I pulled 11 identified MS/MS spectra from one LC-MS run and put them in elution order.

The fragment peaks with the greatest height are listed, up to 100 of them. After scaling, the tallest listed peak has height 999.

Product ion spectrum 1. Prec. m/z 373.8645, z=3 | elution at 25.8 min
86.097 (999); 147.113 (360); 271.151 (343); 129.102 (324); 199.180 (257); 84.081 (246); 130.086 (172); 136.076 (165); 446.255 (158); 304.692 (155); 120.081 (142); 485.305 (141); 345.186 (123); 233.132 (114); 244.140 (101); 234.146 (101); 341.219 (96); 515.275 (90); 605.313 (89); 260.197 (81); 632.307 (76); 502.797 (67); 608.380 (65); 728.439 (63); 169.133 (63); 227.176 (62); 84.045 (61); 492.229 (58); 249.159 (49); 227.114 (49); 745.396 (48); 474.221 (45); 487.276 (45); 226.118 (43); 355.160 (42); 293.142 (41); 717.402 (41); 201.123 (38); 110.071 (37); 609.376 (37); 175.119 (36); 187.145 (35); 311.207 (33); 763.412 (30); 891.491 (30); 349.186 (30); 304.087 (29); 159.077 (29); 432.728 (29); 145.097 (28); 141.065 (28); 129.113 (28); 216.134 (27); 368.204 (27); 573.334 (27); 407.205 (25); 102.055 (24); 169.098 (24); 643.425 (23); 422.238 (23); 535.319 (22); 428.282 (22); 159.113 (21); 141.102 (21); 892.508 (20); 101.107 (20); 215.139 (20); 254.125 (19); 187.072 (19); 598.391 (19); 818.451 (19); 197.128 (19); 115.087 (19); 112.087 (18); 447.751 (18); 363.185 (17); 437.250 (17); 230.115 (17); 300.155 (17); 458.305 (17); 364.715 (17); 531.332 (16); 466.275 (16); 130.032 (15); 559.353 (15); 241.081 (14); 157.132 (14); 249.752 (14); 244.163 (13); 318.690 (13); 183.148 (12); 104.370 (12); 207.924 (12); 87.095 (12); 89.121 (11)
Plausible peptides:
#1 RNPFIEESK, probability 99%
Modifications: none | Elemental formula: C49H78N14O16 | Precursor error: -0.3 ppm | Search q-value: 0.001
Assignments:
imm. E-H2O	84.045
imm. K-NH3	84.081
imm. L/I	86.097
imm. K	101.107
imm. E	102.055
imm. R-NH3	112.087
imm. F	120.081
y1-H2O	129.102
a1	129.113
y1-NH3	130.086
y1	147.113
y2-H2O	216.134
y2	234.146
b2-NH3	254.125
b2	271.151
y3	363.185
b3	368.204
y4-H2O	474.221
a4	487.276
y4	492.229
b4	515.275
y5	605.313

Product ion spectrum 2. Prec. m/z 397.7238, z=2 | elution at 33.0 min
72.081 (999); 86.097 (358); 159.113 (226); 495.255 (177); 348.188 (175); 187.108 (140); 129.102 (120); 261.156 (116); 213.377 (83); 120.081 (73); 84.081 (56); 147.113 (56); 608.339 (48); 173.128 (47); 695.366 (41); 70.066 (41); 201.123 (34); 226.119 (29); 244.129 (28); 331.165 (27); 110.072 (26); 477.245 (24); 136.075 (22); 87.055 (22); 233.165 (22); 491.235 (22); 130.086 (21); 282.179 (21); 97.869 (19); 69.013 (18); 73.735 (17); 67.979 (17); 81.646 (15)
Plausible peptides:
#1 VSIFSNK, probability 99%
Modifications: none | Elemental formula: C36H59N9O11 | Precursor error: -0.4 ppm | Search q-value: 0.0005
Assignments:
imm. V	72.081
imm. K-NH3	84.081
imm. L/I	86.097
imm. N	87.055
imm. F	120.081
y1-H2O	129.102
y1-NH3	130.086
y1	147.113
a2	159.113
int. SI-CO	173.128
b2	187.108
int. SI	201.123
y2-NH3	244.129
y2	261.156
b3-H2O	282.179
y3-NH3	331.165
y3	348.188
y4-H2O	477.245
y4	495.255
y5	608.339
y6	695.366

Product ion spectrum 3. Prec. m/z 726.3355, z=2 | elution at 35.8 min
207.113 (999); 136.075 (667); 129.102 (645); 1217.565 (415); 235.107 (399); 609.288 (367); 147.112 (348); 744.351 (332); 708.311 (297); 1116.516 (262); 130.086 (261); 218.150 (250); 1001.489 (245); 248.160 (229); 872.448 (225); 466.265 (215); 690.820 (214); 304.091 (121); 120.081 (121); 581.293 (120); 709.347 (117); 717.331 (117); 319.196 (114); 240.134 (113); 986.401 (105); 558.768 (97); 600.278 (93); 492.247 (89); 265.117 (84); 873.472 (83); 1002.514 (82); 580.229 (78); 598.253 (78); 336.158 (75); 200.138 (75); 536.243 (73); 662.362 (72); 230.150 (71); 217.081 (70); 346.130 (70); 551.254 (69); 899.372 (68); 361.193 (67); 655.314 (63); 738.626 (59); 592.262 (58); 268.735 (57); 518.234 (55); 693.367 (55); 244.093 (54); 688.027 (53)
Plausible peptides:
#1 AYTDEKYDFTAK, probability 99%
Modifications: none | Elemental formula: C66H94N14O23 | Precursor error: -3.6 ppm | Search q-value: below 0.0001
Assignments:
imm. F	120.081
y1-H2O	129.102
y1-NH3	130.086
imm. Y	136.075
y1	147.112
y2-H2O	200.138
a2	207.113
int. TD	217.081
y2	218.150
b2	235.107
int. YT	265.117
y3	319.196
b3	336.158
y4	466.265
y8-H2O²⁺	492.247
y9²⁺	558.768
b5	580.229
y5	581.293
y10-H2O²⁺	600.278
y10²⁺	609.288
y11²⁺	690.820
b6	708.311
prec-H2O²⁺	717.331
y6	744.351
y7	872.448
b8	986.401
y8	1001.489
y9	1116.516
y10	1217.565

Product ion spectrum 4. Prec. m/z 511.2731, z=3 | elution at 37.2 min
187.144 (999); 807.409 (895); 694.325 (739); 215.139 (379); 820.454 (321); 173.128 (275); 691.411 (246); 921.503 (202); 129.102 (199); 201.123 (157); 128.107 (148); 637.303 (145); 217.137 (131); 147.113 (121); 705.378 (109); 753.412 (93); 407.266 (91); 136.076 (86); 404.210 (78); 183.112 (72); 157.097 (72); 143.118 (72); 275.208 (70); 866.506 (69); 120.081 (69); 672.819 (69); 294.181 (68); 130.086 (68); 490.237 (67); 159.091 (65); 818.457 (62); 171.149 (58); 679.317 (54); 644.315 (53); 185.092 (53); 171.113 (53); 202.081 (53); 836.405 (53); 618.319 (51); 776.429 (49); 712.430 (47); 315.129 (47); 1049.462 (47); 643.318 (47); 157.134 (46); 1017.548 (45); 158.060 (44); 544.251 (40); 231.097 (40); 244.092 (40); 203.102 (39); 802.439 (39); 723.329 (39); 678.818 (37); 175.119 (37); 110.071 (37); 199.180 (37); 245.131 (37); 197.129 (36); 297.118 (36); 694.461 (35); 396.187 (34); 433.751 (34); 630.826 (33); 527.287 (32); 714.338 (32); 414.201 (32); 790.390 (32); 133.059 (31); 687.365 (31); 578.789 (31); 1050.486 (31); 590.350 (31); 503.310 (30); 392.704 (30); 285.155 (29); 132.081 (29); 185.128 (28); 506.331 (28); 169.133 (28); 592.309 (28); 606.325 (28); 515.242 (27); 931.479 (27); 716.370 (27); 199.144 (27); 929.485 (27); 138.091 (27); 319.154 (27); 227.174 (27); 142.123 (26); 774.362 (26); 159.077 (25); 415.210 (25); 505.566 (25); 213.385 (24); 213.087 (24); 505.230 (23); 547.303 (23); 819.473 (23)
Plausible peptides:
#1 TGIDQAQISDLDKK, probability 90%
Modifications: none | Elemental formula: C64H110N18O25 | Precursor error: +5.6 ppm | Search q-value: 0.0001
Assignments:
y1-H2O	129.102
y1-NH3	130.086
y1	147.113
b2	159.077
y2	275.208
y4	503.310
b5	515.242
y11²⁺	630.826
y12²⁺	687.365
y6	705.378
b7	714.338
y7	818.457
y8-NH3	929.485
y9	1017.548
Probably co-isolated: VTEGQVLFK [z=2] - b2 201.123, y2 294.181, y3 407.266, y4 506.331, y6 691.411, y7 820.454, y8 921.503

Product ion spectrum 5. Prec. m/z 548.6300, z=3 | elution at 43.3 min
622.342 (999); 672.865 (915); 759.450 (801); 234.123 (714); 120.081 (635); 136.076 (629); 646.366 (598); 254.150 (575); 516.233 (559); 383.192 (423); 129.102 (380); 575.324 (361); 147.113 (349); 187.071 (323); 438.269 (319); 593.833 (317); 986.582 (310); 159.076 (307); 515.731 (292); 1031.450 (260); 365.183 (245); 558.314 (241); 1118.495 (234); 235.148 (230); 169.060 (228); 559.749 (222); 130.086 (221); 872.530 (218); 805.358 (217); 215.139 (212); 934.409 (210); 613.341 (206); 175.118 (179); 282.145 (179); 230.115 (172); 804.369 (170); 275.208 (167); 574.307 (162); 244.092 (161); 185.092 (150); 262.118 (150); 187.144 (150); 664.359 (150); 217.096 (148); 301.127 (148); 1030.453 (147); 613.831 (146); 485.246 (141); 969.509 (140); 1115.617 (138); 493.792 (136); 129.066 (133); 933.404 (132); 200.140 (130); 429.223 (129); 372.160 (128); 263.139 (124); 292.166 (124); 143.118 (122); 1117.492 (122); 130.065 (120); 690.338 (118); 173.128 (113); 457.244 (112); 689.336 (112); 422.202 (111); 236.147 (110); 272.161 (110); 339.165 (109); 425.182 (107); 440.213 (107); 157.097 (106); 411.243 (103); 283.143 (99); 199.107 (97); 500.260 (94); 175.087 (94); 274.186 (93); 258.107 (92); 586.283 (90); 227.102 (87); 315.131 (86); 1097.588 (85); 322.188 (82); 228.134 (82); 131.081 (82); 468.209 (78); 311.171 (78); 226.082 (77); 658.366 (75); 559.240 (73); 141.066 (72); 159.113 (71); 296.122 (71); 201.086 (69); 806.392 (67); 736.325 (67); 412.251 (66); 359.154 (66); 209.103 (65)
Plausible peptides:
#1 EGITGAENILAHYKK, probability 99%
Modifications: none | Elemental formula: C73H118N20O23 | Precursor error: +0.2 ppm | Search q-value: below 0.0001
Assignments:
int. GA	129.066
y1-H2O	129.102
y1-NH3	130.086
imm. Y	136.076
y1	147.113
a2	159.076
b2-H2O	169.060
b2	187.071
int. IT-CO	187.144
int. NI-CO	200.140
int. AE	201.086
int. AH	209.103
int. IT	215.139
int. EN-H2O	226.082
int. NI	228.134
int. TGA	230.115
int. EN	244.092
int. GAE	258.107
a3	272.161
y2	275.208
b3-H2O	282.145
int. YK	292.166
int. HY	301.127
int. AEN	315.131
int. LAH	322.188
int. TGAE	359.154
b4-H2O	383.192
int. NILA	412.251
int. HYK	429.223
y3	438.269
b5-H2O	440.213
int. LAHY	485.246
y8²⁺	493.792
int. AHYK	500.260
y9²⁺	558.314
y4	575.324
y10²⁺	593.833
y11-H2O²⁺	613.341
y11-NH3²⁺	613.831
y11²⁺	622.342
y5	646.366
y12²⁺	672.865
y6	759.450
y7	872.530
y8	986.582
y9	1115.617
Probably co-isolated: NFYVSPEDDYHVR [z=3] - y1 175.118, b2 262.118, y2 274.186, y3 411.243, b3 425.182, y4 574.307, y5 689.336, y7 933.404, y8 1030.453, y9 1117.492

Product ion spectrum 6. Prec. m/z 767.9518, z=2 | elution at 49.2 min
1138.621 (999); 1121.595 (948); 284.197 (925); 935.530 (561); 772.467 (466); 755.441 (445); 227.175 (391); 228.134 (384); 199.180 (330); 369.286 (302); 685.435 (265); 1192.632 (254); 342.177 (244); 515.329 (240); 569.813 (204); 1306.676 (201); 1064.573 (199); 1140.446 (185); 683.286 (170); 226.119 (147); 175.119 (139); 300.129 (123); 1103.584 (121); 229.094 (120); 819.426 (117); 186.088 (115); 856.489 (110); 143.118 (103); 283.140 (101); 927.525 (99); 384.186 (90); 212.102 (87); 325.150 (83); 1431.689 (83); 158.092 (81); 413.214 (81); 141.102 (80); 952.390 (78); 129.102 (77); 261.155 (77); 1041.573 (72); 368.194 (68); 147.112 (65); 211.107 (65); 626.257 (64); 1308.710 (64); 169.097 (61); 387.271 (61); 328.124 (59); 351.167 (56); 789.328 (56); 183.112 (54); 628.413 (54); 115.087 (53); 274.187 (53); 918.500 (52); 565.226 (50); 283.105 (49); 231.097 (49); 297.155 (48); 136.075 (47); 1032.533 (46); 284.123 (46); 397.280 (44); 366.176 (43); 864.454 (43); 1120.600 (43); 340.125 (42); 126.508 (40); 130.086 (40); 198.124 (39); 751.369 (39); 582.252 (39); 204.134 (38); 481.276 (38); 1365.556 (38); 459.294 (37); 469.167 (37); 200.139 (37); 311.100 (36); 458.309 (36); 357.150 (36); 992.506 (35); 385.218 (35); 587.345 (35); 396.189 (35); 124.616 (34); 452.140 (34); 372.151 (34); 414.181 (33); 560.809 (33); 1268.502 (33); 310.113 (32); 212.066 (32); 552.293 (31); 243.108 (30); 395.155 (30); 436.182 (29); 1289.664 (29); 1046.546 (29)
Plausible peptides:
#1 IIGIPNATPAQALQK, probability 99%
Modifications: none | Elemental formula: C69H119N19O20 | Precursor error: +0.8 ppm | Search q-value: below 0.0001
Assignments:
y1-H2O	129.102
y1-NH3	130.086
y1	147.112
a2	199.180
b2	227.175
int. PNA	283.140
b3	284.197
int. PAQ	297.155
int. PAQA	368.194
a4	369.286
int. PNAT	384.186
b4	397.280
y4	459.294
int. PAQAL	481.276
y11-H2O²⁺	560.809
y11²⁺	569.813
y5	587.345
y7	755.441
y8	856.489
y9	927.525
y10	1041.573
y11-H2O	1120.600
y11-NH3	1121.595
y11	1138.621
Probably co-isolated: INNAGEYSGIGALVR [z=2] - y1 175.119, b2 228.134, y2 274.187, b3 342.177, y3 387.271, b4 413.214, y4 458.309, y5 515.329, y6 628.413, y7 685.435, y8 772.467, y9 935.530, y10 1064.573, y12 1192.632, y13 1306.676

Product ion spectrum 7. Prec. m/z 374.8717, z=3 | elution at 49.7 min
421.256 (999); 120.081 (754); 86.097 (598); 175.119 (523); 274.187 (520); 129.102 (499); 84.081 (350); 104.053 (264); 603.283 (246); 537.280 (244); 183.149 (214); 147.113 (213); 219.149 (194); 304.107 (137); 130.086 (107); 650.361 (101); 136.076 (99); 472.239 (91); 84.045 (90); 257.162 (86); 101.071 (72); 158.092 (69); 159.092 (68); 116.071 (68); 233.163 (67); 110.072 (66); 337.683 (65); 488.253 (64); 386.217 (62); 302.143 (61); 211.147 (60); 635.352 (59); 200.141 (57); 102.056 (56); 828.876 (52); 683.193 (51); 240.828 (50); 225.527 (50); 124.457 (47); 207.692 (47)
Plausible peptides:
#1 MKLDDVFVR, probability 98%
Modifications: none | Elemental formula: C50H83N13O14S | Precursor error: +2.6 ppm | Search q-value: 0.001
Assignments:
imm. K-NH3	84.081
imm. L/I	86.097
imm. M	104.053
imm. F	120.081
y1-NH3	158.092
y1	175.119
y2-NH3	257.162
y2	274.187
b5²⁺	302.143
y3	421.256
int. KLDD	472.239
b4	488.253
b5	603.283
y5	635.352

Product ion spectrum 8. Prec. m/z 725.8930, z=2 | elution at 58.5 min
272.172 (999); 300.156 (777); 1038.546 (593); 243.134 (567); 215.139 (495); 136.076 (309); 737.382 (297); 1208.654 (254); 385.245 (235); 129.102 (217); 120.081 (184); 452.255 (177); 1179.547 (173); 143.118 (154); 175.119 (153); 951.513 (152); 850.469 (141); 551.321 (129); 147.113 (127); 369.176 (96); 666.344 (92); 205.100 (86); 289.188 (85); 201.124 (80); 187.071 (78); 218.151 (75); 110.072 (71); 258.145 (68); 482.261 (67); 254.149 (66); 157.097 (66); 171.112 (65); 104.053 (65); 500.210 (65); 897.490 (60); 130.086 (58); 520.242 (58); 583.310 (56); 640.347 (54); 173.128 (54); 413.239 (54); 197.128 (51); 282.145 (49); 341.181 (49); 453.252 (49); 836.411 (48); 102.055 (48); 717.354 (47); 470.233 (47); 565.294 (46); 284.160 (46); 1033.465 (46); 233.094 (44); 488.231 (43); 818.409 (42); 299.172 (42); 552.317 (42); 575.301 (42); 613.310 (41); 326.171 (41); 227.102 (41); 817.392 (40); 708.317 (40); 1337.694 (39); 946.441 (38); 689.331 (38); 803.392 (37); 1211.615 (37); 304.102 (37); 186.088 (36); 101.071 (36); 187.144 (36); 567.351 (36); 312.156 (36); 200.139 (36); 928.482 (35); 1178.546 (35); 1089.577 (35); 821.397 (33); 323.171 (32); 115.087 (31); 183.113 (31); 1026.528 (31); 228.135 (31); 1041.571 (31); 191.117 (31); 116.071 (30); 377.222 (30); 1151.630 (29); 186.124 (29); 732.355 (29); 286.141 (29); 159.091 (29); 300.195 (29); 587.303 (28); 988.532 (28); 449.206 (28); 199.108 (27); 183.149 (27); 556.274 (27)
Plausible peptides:
#1 IEGISTIADVYAAK, probability 99%
Modifications: none | Elemental formula: C65H107N15O22 | Precursor error: -0.0 ppm | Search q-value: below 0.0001
Assignments:
imm. E	102.055
y1-H2O	129.102
y1-NH3	130.086
imm. Y	136.076
int. GI-CO	143.118
y1	147.113
int. GI	171.112
int. EG	187.071
y2-H2O	200.139
y2-NH3	201.124
a2	215.139
y2	218.151
b2	243.134
int. GIS	258.145
b3-H2O	282.145
int. ADV	286.141
y3	289.188
b3	300.156
a4	385.245
b4	413.239
int. ADVY	449.206
y4	452.255
b5-H2O	482.261
y5	551.321
b6-H2O	583.310
y6	666.344
y7	737.382
y8	850.469
y9	951.513
y10	1038.546
y11	1151.630
y12	1208.654
y13	1337.694

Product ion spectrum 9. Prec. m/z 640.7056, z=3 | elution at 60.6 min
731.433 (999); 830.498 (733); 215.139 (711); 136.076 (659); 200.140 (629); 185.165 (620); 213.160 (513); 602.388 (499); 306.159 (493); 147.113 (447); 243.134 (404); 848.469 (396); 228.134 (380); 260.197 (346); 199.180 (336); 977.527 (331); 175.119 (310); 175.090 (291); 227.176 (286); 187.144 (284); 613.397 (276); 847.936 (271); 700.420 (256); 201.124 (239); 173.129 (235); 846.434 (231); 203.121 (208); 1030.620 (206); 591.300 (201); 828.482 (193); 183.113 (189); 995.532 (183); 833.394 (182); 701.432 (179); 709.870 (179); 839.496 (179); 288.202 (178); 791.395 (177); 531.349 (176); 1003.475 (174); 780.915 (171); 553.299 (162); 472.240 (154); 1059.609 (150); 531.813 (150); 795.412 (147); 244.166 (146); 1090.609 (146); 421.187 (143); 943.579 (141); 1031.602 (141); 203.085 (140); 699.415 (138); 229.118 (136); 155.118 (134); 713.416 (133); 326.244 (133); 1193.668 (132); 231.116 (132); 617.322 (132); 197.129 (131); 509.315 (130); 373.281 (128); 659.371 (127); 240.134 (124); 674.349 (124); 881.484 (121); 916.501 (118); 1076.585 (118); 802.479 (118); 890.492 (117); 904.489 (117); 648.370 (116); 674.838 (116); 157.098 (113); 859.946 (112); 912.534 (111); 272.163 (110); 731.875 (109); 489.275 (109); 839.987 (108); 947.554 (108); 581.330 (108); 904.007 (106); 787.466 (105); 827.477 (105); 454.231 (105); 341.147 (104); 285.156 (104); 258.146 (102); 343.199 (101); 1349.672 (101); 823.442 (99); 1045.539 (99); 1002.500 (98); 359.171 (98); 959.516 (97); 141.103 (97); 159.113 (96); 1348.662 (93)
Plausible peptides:
#1 IEKDKLYSLVEASALIK, probability 99%
Modifications: none | Elemental formula: C88H150N20O27 | Precursor error: -1.5 ppm | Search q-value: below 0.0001
Assignments:
imm. Y	136.076
y1	147.113
y3²⁺	187.144
a2	215.139
b2	243.134
y2	260.197
int. SAL	272.163
int. ASAL	343.199
y3	373.281
b8²⁺	489.275
y5	531.349
y6	602.388
y7-H2O	713.416
y7	731.433
y8	830.498
y15²⁺	839.496
b7	890.492
y16²⁺	904.007
y9	943.579
b8-H2O	959.516
b8	977.527
y10	1030.620
b9	1090.609
y11	1193.668

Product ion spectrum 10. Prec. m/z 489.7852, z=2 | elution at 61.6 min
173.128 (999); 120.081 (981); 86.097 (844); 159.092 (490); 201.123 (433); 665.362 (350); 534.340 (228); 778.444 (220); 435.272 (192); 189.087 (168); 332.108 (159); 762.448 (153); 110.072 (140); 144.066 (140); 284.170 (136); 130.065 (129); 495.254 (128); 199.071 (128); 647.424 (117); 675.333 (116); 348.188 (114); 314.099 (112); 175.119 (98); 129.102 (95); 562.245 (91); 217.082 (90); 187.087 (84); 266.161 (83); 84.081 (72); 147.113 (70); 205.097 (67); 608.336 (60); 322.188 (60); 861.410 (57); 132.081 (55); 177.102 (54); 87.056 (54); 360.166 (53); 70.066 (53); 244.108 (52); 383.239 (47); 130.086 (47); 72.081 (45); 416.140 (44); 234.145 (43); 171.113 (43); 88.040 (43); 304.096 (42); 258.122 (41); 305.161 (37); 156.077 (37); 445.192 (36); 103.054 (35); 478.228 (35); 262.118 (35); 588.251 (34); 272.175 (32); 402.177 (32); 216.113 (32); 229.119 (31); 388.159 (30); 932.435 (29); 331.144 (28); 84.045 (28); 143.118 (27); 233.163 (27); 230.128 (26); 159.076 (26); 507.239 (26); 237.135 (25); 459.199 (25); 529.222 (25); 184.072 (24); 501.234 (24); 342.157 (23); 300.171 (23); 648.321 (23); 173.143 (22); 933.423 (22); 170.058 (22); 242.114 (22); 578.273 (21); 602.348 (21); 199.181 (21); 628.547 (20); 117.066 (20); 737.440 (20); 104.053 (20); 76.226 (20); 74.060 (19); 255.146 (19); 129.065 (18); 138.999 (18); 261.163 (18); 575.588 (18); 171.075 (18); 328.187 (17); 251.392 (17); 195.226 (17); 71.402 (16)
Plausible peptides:
#1 SLLGLFNSK, probability 99%
Modifications: none | Elemental formula: C45H75N11O13 | Precursor error: +1.3 ppm | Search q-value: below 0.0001
Assignments:
imm. K-NH3	84.081
imm. L/I	86.097
imm. N	87.056
imm. F	120.081
y1-H2O	129.102
y1-NH3	130.086
int. LG-CO	143.118
y1	147.113
int. LG	171.113
a2	173.128
b2	201.123
y2	234.145
int. FN	262.118
y3	348.188
y4-NH3	478.228
y4	495.254
y5	608.336
y6	665.362
y7	778.444

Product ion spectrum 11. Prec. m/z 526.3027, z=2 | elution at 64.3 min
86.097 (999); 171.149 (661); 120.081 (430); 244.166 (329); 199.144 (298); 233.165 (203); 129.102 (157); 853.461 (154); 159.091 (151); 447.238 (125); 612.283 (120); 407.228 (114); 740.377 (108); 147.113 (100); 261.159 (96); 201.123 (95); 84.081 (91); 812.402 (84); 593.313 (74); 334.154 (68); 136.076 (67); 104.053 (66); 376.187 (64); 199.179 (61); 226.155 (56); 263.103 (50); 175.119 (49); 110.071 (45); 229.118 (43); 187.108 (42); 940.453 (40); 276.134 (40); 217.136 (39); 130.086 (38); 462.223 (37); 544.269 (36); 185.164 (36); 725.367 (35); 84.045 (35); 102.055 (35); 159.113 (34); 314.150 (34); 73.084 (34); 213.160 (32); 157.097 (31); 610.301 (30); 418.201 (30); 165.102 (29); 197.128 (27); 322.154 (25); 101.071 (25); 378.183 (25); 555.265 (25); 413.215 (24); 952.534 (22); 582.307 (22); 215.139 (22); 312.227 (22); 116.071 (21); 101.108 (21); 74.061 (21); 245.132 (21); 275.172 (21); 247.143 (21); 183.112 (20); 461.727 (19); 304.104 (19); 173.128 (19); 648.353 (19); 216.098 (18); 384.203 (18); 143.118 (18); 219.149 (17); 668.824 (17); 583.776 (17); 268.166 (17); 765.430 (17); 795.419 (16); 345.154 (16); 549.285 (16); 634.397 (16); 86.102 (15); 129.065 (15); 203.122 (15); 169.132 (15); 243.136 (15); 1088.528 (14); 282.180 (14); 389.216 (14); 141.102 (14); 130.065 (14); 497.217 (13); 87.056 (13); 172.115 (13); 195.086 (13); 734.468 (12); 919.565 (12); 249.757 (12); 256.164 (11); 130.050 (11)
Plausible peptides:
#1 VVLFWYPK, probability 99%
Modifications: none | Elemental formula: C56H78N10O10 | Precursor error: +0.6 ppm | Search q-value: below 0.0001
Assignments:
imm. K-NH3	84.081
imm. L/I	86.097
imm. K	101.108
imm. F	120.081
y1-H2O	129.102
y1-NH3	130.086
imm. Y	136.076
y1	147.113
imm. W	159.091
a2	171.149
int. VL-CO	185.164
b2	199.144
int. VL	213.160
y2-H2O	226.155
y2	244.166
b3	312.227
int. FW	334.154
y3-H2O	389.216
y3	407.228
int. LFW	447.238
int. FWY	497.217
y4	593.313
int. LFWY	610.301
y5	740.377
y6	853.461
y7	952.534
Probably co-isolated: IFDIFQSIGHNER [z=3] - y1 175.119, b2 261.159, b3 376.187, y4 555.265, y5 612.283, y6 725.367, y7 812.402

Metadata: The specimen is from Maribacter sp. MAR_2009_72. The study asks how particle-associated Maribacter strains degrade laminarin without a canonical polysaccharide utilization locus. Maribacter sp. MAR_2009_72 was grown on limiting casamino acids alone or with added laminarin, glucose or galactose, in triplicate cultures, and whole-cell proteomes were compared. Cells pelleted, bead-beating lysis, short SDS-PAGE run, in-gel trypsin digestion, C18 desalting; EASY-nLC 1200 with self-packed C18 column, 85 min gradient, Q Exactive HF data-dependent top 15 acquisition, label-free quantification. Sample conditions: strain: MAR_2009_72 (DSM 29384); material: cells; medium: HaHa_100V with 0.3 g/L casamino acids; treatment: galactose; dose: 2 g/L; time: harvest at OD600 0.25. The protease here was trypsin. Fragmentation by HCD; spectra measured on Q Exactive HF.